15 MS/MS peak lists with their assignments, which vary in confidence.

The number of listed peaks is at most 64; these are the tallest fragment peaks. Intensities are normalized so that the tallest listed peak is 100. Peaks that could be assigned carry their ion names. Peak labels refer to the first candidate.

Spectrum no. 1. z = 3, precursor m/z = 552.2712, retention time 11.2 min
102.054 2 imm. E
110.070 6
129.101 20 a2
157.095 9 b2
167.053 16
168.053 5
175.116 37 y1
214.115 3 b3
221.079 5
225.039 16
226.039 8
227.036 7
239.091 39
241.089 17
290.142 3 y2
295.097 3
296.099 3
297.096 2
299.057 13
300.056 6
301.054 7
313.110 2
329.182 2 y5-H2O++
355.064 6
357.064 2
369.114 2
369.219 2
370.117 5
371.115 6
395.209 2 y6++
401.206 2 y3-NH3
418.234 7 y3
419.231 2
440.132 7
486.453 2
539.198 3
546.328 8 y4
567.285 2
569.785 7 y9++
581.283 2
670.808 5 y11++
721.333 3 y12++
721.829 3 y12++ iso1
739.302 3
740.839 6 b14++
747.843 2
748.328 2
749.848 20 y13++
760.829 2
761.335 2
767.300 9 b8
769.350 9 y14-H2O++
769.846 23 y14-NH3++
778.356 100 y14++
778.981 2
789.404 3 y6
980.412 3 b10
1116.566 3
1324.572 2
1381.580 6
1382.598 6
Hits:
* VGGTSDVEVNEKKDR + a sodium ion in place of a proton (+21.982 Da) (site open), 0.90

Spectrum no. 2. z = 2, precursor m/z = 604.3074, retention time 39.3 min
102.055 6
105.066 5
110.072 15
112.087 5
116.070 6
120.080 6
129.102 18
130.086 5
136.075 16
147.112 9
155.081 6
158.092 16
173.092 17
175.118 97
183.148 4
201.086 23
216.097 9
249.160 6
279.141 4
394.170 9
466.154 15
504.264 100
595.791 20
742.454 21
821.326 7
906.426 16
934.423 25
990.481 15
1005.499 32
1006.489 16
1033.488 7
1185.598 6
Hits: none found

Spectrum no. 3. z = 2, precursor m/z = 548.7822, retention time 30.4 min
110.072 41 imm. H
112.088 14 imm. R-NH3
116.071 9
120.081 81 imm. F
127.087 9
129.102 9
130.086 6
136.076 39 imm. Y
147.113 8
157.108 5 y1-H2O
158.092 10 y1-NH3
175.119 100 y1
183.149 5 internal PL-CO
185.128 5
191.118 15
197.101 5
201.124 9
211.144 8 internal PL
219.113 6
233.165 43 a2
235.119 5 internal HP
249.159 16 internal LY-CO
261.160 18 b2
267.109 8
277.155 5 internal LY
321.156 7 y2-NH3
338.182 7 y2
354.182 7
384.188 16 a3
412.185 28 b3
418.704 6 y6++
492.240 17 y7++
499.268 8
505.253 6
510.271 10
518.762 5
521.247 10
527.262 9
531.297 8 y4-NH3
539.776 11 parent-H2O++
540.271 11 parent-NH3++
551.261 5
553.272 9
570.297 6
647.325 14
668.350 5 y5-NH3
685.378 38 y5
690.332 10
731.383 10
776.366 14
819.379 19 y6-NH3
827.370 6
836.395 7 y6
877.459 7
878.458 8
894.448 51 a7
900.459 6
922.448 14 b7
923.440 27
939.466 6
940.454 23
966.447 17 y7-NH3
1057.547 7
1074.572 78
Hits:
* LFEHPLYR plus a sodium ion in place of a proton (+21.982 Da), site not determined, 0.90

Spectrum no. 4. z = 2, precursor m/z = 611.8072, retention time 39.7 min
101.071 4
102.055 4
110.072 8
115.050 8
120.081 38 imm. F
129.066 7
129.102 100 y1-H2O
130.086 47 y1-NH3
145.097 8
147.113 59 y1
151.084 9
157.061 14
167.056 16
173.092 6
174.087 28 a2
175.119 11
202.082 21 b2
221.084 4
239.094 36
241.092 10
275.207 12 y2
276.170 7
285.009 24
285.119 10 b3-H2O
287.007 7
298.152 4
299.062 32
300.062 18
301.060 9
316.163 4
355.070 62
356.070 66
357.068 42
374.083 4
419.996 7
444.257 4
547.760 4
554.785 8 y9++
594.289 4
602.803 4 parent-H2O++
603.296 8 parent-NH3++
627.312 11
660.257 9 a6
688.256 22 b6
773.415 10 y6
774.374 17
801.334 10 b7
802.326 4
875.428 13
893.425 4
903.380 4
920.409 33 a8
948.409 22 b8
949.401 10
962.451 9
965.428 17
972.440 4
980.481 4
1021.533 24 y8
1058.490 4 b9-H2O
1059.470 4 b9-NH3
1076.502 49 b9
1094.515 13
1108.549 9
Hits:
* NSTFSEIFKK with a sodium ion in place of a proton (+21.982 Da) (unlocalised), 0.90

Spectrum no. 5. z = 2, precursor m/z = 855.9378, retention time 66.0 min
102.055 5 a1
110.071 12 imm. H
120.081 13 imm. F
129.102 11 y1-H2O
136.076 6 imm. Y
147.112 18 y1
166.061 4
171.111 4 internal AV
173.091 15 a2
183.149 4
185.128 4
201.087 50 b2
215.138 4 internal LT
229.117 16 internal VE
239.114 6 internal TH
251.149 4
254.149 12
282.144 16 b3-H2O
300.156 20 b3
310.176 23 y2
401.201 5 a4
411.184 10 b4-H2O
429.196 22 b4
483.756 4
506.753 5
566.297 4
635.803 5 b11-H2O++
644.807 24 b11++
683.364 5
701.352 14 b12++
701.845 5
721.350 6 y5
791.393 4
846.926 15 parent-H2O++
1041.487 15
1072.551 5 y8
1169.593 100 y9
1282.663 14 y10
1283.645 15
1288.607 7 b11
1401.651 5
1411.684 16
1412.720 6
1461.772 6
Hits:
* EAVELPLTHFELYK and a sodium ion in place of a proton (+21.982 Da), position not fixed by the fragments, 0.90

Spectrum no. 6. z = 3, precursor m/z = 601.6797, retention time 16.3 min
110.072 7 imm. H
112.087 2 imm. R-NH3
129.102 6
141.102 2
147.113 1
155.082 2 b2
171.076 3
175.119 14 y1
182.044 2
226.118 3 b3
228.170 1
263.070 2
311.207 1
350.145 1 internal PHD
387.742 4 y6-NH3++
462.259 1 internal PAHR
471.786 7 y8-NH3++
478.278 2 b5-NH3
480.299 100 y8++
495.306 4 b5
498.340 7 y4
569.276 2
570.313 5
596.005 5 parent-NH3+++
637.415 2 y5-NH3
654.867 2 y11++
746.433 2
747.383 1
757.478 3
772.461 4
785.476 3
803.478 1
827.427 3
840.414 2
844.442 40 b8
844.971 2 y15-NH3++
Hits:
* PGALRPHDPAHRPLLR, 0.90
Theoretical neutral mass: 1802.0176 Da

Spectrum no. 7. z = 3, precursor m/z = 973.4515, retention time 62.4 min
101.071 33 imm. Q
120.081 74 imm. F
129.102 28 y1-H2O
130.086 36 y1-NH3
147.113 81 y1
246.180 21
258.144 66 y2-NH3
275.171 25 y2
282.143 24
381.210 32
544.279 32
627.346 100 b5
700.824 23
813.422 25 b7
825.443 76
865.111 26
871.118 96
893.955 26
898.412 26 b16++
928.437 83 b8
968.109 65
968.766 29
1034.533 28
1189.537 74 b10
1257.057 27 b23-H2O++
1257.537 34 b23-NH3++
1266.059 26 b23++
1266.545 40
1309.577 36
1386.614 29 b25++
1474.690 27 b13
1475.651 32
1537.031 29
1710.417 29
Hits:
* RLLEDGEDFNLGDALDSSNSMQTIQK and a sodium ion in place of a proton (+21.982 Da), position not fixed by the fragments, 0.40
* anything else, 0.60

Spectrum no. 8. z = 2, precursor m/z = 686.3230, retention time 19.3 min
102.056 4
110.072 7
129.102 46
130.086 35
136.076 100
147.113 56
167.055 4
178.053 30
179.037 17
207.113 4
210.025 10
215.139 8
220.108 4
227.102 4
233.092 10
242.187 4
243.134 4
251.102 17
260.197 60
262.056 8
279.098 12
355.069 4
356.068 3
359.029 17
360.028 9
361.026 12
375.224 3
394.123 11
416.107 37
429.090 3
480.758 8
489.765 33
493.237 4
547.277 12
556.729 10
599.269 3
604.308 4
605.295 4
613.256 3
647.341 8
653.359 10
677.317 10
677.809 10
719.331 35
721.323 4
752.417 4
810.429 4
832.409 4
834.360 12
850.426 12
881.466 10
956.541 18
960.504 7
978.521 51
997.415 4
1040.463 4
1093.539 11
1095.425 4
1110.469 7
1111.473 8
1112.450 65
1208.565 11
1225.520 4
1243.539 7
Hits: unidentified

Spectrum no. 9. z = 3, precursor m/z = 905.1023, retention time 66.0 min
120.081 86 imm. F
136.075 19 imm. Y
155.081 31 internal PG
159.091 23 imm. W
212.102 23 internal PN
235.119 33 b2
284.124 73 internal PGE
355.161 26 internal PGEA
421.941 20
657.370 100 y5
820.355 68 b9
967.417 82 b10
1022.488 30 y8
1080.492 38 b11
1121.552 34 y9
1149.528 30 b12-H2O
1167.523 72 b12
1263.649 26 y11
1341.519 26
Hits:
* PHAGAEGAEFLSPGEAAVDSYPNWLK, 0.90
Theoretical neutral mass: 2712.2820 Da

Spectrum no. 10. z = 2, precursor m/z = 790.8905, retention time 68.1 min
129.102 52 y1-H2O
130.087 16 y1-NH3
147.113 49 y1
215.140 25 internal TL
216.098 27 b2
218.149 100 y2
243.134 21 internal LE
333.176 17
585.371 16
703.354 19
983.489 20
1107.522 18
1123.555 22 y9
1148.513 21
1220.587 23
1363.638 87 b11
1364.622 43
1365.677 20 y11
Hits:
* NTLEWC[Carbamidomethyl]LPVIDAK with a sodium ion in place of a proton (+21.982 Da) (unlocalised), 0.40
* anything else, 0.60

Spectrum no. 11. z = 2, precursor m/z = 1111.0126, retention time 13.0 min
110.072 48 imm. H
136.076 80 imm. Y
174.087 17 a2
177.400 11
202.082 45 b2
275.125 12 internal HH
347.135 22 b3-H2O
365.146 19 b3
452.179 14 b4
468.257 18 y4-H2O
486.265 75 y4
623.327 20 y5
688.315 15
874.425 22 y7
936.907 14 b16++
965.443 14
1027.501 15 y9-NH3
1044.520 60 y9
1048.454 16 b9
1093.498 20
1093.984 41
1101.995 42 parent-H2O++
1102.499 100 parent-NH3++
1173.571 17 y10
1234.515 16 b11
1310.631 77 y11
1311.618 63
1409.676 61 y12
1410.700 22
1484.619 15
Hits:
* NSYSC[Propionamide]SVVHEGLHNHHTTK, 0.70
* anything else, 0.30

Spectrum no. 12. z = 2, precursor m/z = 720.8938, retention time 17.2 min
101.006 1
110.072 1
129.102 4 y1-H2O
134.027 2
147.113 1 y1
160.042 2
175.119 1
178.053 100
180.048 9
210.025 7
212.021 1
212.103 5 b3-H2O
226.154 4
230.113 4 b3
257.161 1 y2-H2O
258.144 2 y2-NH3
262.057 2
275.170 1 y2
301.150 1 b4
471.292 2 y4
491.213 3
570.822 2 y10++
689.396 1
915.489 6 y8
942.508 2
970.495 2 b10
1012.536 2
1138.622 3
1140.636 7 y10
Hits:
* ASAAPKPEPVPVQK, carrying a sodium ion in place of a proton (+21.982 Da) at an undetermined site, 0.40
* anything else, 0.60

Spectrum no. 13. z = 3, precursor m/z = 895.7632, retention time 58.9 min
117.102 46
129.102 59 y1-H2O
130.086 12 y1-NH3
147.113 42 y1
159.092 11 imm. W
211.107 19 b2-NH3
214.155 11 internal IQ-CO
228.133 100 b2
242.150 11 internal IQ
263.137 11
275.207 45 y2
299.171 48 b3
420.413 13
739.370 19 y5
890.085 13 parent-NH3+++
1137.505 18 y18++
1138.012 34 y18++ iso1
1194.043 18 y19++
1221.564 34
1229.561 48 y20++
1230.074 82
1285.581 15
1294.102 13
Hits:
* VQALEEANNDLENKIQDWYDKK with a sodium ion in place of a proton (+21.982 Da) (unlocalised), 0.40
* anything else, 0.60

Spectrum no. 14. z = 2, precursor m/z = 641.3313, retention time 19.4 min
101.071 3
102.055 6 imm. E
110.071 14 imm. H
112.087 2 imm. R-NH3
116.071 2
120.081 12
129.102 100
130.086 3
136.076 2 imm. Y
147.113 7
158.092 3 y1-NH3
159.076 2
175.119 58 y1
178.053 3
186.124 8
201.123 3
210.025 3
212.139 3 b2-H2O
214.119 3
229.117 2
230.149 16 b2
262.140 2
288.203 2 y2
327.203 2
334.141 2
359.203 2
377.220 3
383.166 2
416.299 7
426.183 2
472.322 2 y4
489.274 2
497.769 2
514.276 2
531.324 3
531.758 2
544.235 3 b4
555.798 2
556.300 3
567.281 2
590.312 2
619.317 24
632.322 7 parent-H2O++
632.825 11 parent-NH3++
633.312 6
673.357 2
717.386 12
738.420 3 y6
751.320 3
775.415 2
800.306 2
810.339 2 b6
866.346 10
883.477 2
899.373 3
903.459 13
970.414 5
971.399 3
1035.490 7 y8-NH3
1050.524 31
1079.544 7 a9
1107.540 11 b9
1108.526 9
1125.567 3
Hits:
* TKYEHELALR with a sodium ion in place of a proton (+21.982 Da); the site is not settled, 0.90

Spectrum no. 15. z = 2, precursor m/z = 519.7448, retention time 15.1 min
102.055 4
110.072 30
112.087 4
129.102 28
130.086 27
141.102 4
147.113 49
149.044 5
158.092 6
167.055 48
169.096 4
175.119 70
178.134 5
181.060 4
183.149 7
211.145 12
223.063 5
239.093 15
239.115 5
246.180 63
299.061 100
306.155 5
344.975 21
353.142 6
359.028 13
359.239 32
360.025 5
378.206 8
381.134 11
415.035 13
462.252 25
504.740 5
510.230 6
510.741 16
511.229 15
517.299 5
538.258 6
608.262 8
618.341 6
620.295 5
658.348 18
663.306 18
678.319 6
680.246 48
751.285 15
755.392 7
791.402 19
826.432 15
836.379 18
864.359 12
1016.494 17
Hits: no peptide assigned

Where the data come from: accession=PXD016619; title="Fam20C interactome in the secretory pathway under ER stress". Biological source: Homo sapiens. Experimental condition: strain: HepG2; material: cells; genotype: FLAG-tagged Fam20C overexpression; extract: anti-FLAG immunoprecipitation, in-gel digest. Enzyme: trypsin. Fragmentation: HCD; instrument: Q Exactive.